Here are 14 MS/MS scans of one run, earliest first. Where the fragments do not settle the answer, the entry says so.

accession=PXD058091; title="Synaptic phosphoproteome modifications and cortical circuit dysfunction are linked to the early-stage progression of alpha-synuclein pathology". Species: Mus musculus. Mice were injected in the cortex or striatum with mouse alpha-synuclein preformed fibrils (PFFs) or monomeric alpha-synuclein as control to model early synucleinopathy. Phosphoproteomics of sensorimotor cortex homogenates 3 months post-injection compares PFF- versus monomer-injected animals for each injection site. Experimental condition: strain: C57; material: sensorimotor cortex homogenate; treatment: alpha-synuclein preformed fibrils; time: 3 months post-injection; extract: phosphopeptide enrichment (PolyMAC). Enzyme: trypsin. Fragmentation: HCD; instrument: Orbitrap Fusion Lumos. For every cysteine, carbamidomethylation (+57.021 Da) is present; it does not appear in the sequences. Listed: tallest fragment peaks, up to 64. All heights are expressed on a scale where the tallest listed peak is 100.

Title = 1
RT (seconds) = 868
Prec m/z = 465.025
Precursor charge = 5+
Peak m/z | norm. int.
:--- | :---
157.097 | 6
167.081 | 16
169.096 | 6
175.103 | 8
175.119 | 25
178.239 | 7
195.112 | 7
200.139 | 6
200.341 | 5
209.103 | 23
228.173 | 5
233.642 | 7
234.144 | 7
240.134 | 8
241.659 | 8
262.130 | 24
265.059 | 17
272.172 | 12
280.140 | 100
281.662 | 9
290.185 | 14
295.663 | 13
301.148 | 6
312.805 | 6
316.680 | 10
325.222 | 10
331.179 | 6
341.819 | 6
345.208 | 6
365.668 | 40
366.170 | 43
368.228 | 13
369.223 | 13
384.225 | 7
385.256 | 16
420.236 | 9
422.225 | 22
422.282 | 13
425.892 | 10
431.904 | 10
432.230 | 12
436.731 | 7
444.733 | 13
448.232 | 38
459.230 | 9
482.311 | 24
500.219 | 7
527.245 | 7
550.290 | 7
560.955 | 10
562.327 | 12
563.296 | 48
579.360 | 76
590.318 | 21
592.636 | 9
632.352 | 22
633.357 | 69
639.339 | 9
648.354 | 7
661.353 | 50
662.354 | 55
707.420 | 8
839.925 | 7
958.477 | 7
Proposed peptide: HAAPAPS(ph)AKSS(ph)PSKHQPPPIR
Match probability: 20%
Next best: HAAPAPSAKS(ph)S(ph)PSKHQPPPIR (20%); HAAPAPSAKSS(ph)PS(ph)KHQPPPIR (20%); HAAPAPS(ph)AKSSPS(ph)KHQPPPIR (10%); none of these (30%)
The fragments leave the site open.
Peaks accounted for for the leading candidate: 175.12 y1 | 385.26 y3 | 482.31 y4 | 241.66 y4 2+ | 579.36 y5 | 290.19 y5 2+ | 707.42 y6 | 209.10 b2 | 280.14 b3 | 448.23 b5 | 368.23 y3-NH3 | 562.33 y5-NH3 | 839.93 y15-H3PO4 2+ | 262.13 b3-H2O | 420.24 a5 | 240.13 internal-AAP

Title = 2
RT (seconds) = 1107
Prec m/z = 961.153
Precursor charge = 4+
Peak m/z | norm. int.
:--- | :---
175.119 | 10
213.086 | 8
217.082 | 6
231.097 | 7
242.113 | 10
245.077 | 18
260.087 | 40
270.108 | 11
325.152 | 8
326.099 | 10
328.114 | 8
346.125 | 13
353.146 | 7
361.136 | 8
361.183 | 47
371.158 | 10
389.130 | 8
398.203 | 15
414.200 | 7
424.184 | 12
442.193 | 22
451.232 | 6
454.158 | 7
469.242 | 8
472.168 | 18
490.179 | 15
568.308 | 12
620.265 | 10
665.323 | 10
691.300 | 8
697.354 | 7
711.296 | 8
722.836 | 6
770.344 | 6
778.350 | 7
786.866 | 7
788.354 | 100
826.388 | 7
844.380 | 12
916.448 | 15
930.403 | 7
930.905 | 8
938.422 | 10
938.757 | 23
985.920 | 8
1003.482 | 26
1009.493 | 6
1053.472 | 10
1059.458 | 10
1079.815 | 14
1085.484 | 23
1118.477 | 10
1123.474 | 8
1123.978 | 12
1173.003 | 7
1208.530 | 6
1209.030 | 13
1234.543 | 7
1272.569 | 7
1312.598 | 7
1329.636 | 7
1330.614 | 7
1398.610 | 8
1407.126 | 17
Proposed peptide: SGDETPGSEAPGDKAVEEQGDDQDS(ph)EKSKPAGSDGER
Match probability: 98%
Modified residues: phosphorylation on S25; Bond coverage: 10 of 36; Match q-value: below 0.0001
Peaks accounted for: 175.12 y1 | 361.18 y3 | 620.27 y6 | 691.30 y7 | 788.35 y8 | 916.45 y9 | 1003.48 y10 | 260.09 b3 | 389.13 b4 | 490.18 b5 | 770.34 y8-H2O | 1329.64 y13-H3PO4 | 665.32 y13-H3PO4 2+ | 722.84 y14-H3PO4 2+ | 786.87 y15-H3PO4 2+ | 844.38 y16-H3PO4 2+ | 930.40 y18-H3PO4 2+ | 1123.47 y21-H3PO4 2+ | 1173.00 y22-H3PO4 2+ | 1208.53 y23-H3PO4 2+ | 1272.57 y24-H3PO4 2+ | 1407.13 y27-H3PO4 2+ | 472.17 b5-H2O | 361.14 a4 | 213.09 internal-ET-H2O | 217.08 internal-SE | 231.10 internal-ET | 242.11 internal-PGS | 245.08 internal-DE | 270.11 internal-PGD | 328.11 internal-DET-H2O | 346.13 internal-DET | 371.16 internal-PGSE | 398.20 internal-PGDK | 442.19 internal-PGSEA | 469.24 internal-PGDKA | 568.31 internal-PGDKAV | 930.91 y18-H3PO4 2+ isotope | 1123.98 y21-H3PO4 2+ isotope | 1209.03 y23-H3PO4 2+ isotope

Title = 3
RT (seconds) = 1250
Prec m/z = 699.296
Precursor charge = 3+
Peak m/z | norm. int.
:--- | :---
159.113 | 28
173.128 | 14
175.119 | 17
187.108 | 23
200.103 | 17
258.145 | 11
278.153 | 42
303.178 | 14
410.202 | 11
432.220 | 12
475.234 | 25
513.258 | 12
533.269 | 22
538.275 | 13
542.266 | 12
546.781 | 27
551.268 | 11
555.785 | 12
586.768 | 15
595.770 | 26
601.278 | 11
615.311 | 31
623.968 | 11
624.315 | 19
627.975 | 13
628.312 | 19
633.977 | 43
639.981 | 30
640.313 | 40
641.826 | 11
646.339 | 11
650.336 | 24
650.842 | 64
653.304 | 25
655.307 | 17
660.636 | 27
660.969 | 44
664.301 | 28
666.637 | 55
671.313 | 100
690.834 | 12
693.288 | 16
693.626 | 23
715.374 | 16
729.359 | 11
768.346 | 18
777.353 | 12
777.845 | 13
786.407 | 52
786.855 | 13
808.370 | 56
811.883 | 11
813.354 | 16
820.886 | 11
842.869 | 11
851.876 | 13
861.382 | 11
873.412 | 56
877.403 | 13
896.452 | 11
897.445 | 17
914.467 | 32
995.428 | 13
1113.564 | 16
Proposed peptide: ENRTST(ph)PVRS(ph)PGGSTMMK
Match probability: 45%
Next best: ENRTS(ph)TPVRS(ph)PGGSTMMK (25%); ENRT(ph)STPVRS(ph)PGGSTMMK (10%); none of these (20%)
The fragments leave the site open.
Peaks accounted for for the leading candidate: 278.15 y2 | 808.37 y8 | 664.30 y12 2+ | 693.29 b11 2+ | 877.40 y9-H3PO4 | 615.31 y12-H3PO4 2+ | 671.31 b6-H3PO4 | 595.77 b10-H3PO4 2+ | 666.64 p-H3PO4 3+ | 693.63 p-NH3 3+

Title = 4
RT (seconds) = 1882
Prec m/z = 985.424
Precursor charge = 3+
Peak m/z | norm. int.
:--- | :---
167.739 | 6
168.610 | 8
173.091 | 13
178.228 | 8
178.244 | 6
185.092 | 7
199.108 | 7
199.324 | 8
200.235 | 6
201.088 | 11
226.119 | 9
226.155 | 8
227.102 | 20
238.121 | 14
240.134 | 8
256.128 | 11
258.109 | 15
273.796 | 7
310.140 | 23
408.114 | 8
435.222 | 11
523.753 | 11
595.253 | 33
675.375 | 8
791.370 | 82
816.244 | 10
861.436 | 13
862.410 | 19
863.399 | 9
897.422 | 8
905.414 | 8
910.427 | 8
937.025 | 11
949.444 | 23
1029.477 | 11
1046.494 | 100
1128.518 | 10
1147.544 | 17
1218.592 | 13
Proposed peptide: GSEPET(ph)PSEKVEGSNGAATPSAPVCGSGSK
Match probability: 40%
Next best: GSEPETPS(ph)EKVEGSNGAATPSAPVCGSGSK (20%); GSEPETPSEKVEGS(ph)NGAATPSAPVCGSGSK (20%); GS(ph)EPETPSEKVEGSNGAATPSAPVCGSGSK (10%)
The fragments leave the site open.
Peaks accounted for for the leading candidate: 435.22 y5 | 595.25 y6 | 791.37 y8 | 862.41 y9 | 949.44 y10 | 1046.49 y11 | 523.75 y11 2+ | 1147.54 y12 | 1218.59 y13 | 1029.48 y11-NH3 | 173.09 internal-AT | 185.09 internal-PS | 199.11 internal-TP | 227.10 internal-EP | 238.12 internal-PSA-H2O | 256.13 internal-PSA

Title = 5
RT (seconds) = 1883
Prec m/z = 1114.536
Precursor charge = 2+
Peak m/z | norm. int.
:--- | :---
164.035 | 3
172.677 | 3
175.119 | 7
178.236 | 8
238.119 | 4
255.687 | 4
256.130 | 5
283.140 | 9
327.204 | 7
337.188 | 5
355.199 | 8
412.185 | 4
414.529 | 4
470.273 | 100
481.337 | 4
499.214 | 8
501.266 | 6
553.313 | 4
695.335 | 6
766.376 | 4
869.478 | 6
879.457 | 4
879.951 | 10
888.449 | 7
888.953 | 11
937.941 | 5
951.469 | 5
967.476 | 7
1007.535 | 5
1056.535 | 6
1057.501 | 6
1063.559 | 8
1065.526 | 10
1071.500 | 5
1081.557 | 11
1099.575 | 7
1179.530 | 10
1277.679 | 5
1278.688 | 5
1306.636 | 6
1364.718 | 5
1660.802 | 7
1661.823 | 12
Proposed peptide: VPSAPGQESPVPDTKST(ph)PPTR
Match probability: 80%
Next best: VPSAPGQESPVPDTKS(ph)TPPTR (5%); none of these (15%)
The fragments leave the site open.
Peaks accounted for for the leading candidate: 175.12 y1 | 470.27 y4 | 1179.53 y10 | 355.20 b4 | 766.38 b8 | 553.31 y5-H3PO4 | 869.48 y8-H3PO4 | 1081.56 y10-H3PO4 | 1277.68 y12-H3PO4 | 1364.72 y13-H3PO4 | 888.45 y17-H3PO4 2+ | 337.19 b4-H2O | 327.20 a4 | 238.12 internal-PSA-H2O | 256.13 internal-PSA | 283.14 internal-PGQ | 412.19 internal-PGQE | 499.21 internal-PGQES | 888.95 y17-H3PO4 2+ isotope | 1278.69 y12-H3PO4 isotope

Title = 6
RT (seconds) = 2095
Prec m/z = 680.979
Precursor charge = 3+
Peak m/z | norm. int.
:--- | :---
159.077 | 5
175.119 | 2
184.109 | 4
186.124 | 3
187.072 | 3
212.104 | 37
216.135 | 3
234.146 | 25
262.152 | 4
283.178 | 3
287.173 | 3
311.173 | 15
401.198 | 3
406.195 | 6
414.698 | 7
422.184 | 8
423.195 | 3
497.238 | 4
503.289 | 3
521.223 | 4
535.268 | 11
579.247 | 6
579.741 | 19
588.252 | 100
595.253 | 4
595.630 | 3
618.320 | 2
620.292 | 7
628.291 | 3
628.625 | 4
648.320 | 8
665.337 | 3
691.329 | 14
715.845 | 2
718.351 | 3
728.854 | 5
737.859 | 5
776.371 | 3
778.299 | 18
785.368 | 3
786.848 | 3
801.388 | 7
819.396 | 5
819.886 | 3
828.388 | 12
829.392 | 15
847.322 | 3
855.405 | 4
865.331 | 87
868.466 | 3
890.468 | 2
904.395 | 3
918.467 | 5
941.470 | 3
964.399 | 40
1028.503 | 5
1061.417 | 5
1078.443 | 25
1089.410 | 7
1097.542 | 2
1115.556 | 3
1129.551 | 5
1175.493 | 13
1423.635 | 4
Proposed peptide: SAKS(ph)EESLTSLHAVDGDSK
Match probability: 70%
Next best: SAKSEES(ph)LTSLHAVDGDSK (25%)
The fragments leave the site open.
Peaks accounted for for the leading candidate: 234.15 y2 | 406.20 y4 | 521.22 y5 | 620.29 y6 | 691.33 y7 | 828.39 y8 | 414.70 y8 2+ | 941.47 y9 | 1028.50 y10 | 1129.55 y11 | 665.34 y13 2+ | 628.29 y17 3+ | 159.08 b2 | 287.17 b3 | 904.40 b17 2+ | 216.14 y2-H2O | 1115.56 b11-H3PO4 | 855.41 b17-H3PO4 2+ | 648.32 p-H3PO4 3+ | 628.63 y17 3+ isotope

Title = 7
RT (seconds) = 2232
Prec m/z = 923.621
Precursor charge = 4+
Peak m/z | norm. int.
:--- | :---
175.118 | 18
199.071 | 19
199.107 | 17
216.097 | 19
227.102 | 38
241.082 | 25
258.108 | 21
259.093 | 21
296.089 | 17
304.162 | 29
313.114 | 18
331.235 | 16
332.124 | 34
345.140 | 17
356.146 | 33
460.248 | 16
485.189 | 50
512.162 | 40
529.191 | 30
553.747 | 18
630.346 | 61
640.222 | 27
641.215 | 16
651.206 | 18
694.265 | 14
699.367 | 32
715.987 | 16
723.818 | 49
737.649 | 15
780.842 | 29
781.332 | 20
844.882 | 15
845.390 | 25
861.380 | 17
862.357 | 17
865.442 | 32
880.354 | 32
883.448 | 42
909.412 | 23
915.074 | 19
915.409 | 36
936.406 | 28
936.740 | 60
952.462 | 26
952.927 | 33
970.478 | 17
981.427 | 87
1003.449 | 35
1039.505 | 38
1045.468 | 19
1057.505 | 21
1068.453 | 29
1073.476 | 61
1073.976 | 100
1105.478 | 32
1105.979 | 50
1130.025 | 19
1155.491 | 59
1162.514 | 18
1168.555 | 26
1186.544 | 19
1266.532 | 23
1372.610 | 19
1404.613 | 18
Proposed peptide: ES(ph)ESDQEPEEEIGM(ox)TSEKNPQDEQERMEER
Match probability: 50%
Next best: ESES(ph)DQEPEEEIGM(ox)TSEKNPQDEQERMEER (35%)
The fragments leave the site open.
Peaks accounted for for the leading candidate: 175.12 y1 | 304.16 y2 | 553.75 y8 2+ | 723.82 y11 2+ | 780.84 y12 2+ | 844.88 y13 2+ | 909.41 y14 2+ | 952.93 y15 2+ | 1003.45 y16 2+ | 1105.48 y18 2+ | 936.41 y23 3+ | 1068.45 y17-NH3 2+ | 1073.48 y18-CH4SO 2+ | 199.07 b2-H3PO4 | 845.39 y13 2+ isotope | 936.74 y23 3+ isotope | 1073.98 y18-CH4SO 2+ isotope | 1105.98 y18 2+ isotope

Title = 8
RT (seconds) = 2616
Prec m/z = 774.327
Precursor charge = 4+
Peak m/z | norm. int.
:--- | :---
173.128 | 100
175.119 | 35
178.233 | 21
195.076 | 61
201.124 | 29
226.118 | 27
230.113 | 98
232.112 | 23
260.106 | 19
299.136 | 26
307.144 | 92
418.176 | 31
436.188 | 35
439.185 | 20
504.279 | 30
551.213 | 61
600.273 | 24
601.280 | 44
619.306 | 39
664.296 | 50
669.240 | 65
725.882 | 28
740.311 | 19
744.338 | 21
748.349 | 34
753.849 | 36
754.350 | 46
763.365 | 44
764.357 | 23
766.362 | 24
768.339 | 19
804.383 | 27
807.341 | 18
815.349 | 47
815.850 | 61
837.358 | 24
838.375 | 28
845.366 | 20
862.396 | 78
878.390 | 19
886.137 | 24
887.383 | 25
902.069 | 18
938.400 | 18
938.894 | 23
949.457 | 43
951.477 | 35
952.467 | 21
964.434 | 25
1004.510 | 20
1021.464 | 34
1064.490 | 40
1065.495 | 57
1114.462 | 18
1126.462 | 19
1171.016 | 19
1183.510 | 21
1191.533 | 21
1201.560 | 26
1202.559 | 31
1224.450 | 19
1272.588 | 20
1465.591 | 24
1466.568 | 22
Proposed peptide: TSRGS(ph)EPDDAQLQPPEDDDVNEDTVER
Match probability: 45%
Next best: TS(ph)RGSEPDDAQLQPPEDDDVNEDTVER (30%); T(ph)SRGSEPDDAQLQPPEDDDVNEDTVER (15%)
The fragments leave the site open.
Peaks accounted for for the leading candidate: 175.12 y1 | 504.28 y4 | 619.31 y5 | 748.35 y6 | 862.40 y7 | 1191.53 y10 | 815.35 y14 2+ | 1224.45 b11 | 1465.59 b13 | 845.37 y7-NH3 | 600.27 b6-H3PO4 | 1126.46 b11-H3PO4 | 815.85 y14 2+ isotope

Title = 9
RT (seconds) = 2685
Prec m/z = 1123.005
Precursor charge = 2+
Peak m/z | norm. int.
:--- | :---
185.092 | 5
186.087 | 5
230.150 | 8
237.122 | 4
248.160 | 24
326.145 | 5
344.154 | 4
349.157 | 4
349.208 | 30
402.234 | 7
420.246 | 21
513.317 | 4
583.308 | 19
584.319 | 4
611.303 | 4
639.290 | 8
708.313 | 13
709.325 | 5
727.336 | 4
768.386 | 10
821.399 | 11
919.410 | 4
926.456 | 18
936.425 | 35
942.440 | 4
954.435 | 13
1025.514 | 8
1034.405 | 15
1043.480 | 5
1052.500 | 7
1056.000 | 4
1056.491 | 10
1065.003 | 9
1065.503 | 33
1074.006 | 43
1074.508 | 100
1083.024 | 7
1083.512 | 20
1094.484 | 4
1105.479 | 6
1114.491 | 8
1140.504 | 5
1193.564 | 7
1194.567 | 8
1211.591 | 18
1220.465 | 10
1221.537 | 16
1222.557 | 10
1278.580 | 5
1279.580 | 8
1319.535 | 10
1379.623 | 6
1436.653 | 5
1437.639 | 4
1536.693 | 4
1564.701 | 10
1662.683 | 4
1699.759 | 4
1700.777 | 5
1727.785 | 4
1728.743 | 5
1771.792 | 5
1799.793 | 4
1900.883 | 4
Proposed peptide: YTMSRS(ph)LDGEVGTGQYATTK
Match probability: 85%
Next best: none of these (15%)
Modified residues: phosphorylation on S6; Bond coverage: 9 of 19; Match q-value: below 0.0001
Peaks accounted for: 248.16 y2 | 349.21 y3 | 420.25 y4 | 583.31 y5 | 768.39 y7 | 926.46 y9 | 1211.59 y12 | 639.29 b5 | 1034.41 b8 | 1220.47 b10 | 1319.54 b11 | 1662.68 b15 | 230.15 y2-H2O | 402.23 y4-H2O | 1194.57 y12-NH3 | 708.31 b6-H3PO4 | 821.40 b7-H3PO4 | 936.43 b8-H3PO4 | 1278.58 b12-H3PO4 | 1379.62 b13-H3PO4 | 1436.65 b14-H3PO4 | 1564.70 b15-H3PO4 | 237.12 a2 | 1074.01 p-H3PO4 2+ | 1114.49 p-NH3 2+ | 186.09 internal-GQ | 344.15 internal-GTGQ | 1074.51 p-H3PO4 2+ isotope | 1279.58 b12-H3PO4 isotope

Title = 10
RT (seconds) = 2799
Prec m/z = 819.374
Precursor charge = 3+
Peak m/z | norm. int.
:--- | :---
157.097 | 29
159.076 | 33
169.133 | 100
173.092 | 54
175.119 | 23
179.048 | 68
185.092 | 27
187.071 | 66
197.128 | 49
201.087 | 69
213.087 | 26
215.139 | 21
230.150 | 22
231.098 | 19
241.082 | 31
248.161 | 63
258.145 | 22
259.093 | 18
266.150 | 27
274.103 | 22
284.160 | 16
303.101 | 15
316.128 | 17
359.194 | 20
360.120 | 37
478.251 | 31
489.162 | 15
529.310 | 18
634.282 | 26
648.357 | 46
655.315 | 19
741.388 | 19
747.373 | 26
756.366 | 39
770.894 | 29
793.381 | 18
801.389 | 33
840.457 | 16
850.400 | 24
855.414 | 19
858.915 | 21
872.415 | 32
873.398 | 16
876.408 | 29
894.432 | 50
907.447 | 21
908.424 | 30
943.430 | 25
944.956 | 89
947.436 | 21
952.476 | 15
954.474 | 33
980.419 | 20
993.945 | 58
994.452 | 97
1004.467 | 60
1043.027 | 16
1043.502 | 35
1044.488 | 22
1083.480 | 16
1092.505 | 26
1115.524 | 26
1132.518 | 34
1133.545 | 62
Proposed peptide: GESPVTADVSRGS(ph)PECVGLTETK
Match probability: 75%
Next best: GESPVTADVS(ph)RGSPECVGLTETK (20%)
The fragments leave the site open.
Peaks accounted for for the leading candidate: 248.16 y2 | 478.25 y4 | 648.36 y6 | 907.45 y8 | 1133.55 y10 | 993.95 y18 2+ | 187.07 b2 | 274.10 b3 | 943.43 b10 | 230.15 y2-H2O | 359.19 y3-H2O | 858.92 y16-H3PO4 2+ | 894.43 y17-H3PO4 2+ | 944.96 y18-H3PO4 2+ | 159.08 a2 | 266.15 internal-SPV-H2O | 284.16 internal-SPV | 994.45 y18 2+ isotope

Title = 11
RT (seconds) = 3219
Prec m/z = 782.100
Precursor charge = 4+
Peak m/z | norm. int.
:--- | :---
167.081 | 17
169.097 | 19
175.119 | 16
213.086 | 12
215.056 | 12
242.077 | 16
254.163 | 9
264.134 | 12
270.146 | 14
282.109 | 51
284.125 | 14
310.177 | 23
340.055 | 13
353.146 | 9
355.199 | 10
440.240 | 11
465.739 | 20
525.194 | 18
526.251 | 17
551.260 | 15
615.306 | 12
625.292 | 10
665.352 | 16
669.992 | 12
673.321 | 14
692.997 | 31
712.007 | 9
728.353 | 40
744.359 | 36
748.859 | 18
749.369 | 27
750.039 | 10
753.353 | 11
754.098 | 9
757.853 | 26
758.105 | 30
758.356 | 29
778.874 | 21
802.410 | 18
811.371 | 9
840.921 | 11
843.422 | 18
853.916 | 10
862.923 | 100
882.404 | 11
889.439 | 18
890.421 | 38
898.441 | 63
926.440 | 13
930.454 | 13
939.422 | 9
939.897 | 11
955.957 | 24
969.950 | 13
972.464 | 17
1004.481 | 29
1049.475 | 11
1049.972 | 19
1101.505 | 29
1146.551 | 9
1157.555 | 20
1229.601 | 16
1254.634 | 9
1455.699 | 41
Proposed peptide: RPWPQHQCSAPADLGYEGRVDS(ph)FTDR
Match probability: 45%
Next best: RPWPQHQCSAPADLGYEGRVDSFT(ph)DR (20%); RPWPQHQCS(ph)APADLGYEGRVDSFTDR (20%); RPWPQHQCSAPADLGY(ph)EGRVDSFTDR (5%)
The fragments leave the site open.
Peaks accounted for for the leading candidate: 175.12 y1 | 939.42 y16 2+ | 254.16 b2 | 440.24 b3 | 665.35 b5 | 802.41 b6 | 930.45 b7 | 465.74 b7 2+ | 673.32 b11 2+ | 748.86 y13-H3PO4 2+ | 890.42 y16-H3PO4 2+ | 1049.48 y19-H3PO4 2+ | 1049.97 y19-H3PO4 2+ isotope

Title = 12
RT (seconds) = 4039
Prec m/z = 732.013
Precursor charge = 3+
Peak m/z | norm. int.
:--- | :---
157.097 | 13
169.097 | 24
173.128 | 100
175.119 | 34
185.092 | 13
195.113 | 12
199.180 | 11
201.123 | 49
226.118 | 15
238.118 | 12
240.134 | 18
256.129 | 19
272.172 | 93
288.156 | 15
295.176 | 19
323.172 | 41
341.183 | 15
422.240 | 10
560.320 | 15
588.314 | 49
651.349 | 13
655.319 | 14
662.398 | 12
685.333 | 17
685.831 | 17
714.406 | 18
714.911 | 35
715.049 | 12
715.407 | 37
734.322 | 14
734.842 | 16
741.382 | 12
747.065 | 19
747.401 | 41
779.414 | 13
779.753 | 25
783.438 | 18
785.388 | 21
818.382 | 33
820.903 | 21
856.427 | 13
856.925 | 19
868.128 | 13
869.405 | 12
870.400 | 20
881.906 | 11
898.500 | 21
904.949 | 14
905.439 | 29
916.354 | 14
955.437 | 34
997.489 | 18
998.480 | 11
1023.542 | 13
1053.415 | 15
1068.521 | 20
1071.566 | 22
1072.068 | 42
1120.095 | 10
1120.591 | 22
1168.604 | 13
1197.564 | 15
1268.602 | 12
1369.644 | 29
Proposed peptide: SLSPAATVTAELHYEQGS(ph)PR
Match probability: 99%
Modified residues: phosphorylation on S18; Bond coverage: 7 of 19; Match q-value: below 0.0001
Peaks accounted for: 175.12 y1 | 272.17 y2 | 916.35 y7 | 1053.42 y8 | 734.32 y12 2+ | 201.12 b2 | 288.16 b3 | 655.32 y6-H3PO4 | 818.38 y7-H3PO4 | 955.44 y8-H3PO4 | 1068.52 y9-H3PO4 | 1197.56 y10-H3PO4 | 1268.60 y11-H3PO4 | 1369.64 y12-H3PO4 | 685.33 y12-H3PO4 2+ | 785.39 y14-H3PO4 2+ | 820.90 y15-H3PO4 2+ | 856.43 y16-H3PO4 2+ | 904.95 y17-H3PO4 2+ | 173.13 a2 | 157.10 internal-SP-CO | 169.10 internal-PA | 185.09 internal-SP | 238.12 internal-SPA-H2O | 240.13 internal-PAA | 256.13 internal-SPA | 341.18 internal-PAAT | 685.83 y12-H3PO4 2+ isotope | 856.93 y16-H3PO4 2+ isotope

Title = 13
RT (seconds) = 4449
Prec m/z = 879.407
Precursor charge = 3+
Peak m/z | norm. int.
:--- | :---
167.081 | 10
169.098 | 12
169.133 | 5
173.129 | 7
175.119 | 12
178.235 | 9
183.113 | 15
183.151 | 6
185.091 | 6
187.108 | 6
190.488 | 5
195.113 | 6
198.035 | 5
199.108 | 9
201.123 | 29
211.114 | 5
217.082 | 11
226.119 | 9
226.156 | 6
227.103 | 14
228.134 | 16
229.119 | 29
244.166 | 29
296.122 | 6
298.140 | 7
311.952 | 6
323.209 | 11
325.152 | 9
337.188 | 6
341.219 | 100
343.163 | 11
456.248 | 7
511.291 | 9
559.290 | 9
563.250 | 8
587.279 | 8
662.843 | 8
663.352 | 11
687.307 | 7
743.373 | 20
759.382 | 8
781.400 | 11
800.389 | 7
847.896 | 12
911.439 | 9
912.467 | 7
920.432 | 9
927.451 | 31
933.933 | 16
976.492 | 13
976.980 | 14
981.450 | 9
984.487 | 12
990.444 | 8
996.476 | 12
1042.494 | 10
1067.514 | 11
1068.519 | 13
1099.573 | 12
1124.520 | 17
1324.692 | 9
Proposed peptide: LDLNMLS(ph)DSENPQHLELHEPPK
Match probability: 50%
Next best: LDLNMLSDS(ph)ENPQHLELHEPPK (40%)
The fragments leave the site open.
Peaks accounted for for the leading candidate: 244.17 y2 | 341.22 y3 | 1099.57 y9 | 1324.69 y11 | 662.84 y11 2+ | 229.12 b2 | 456.25 b4 | 587.28 b5 | 226.16 y2-H2O | 323.21 y3-H2O | 976.49 y17-H3PO4 2+ | 201.12 a2 | 559.29 a5 | 343.16 internal-DLN

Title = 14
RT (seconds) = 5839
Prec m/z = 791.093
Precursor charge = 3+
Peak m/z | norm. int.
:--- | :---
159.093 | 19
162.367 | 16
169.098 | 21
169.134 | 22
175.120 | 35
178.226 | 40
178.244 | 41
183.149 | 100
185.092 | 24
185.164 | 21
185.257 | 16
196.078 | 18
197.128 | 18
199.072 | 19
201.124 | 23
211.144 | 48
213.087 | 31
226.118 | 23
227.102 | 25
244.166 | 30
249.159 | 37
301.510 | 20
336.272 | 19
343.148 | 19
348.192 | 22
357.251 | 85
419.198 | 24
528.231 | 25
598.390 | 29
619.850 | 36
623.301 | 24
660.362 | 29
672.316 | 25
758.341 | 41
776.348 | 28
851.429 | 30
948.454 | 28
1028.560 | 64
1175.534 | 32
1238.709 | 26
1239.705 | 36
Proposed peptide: VIST(ph)PPTPIFPISDDIGAIPIK
Match probability: 35%
Next best: VISTPPT(ph)PIFPISDDIGAIPIK (15%); VIS(ph)TPPTPIFPISDDIGAIPIK (10%); none of these (40%)
The fragments leave the site open.
Peaks accounted for for the leading candidate: 357.25 y3 | 598.39 y6 | 1028.56 y10 | 1238.71 y12 | 619.85 y12 2+ | 776.35 b7 | 758.34 b7-H2O | 185.16 a2 | 528.23 internal-PISDD | 1239.71 y12 isotope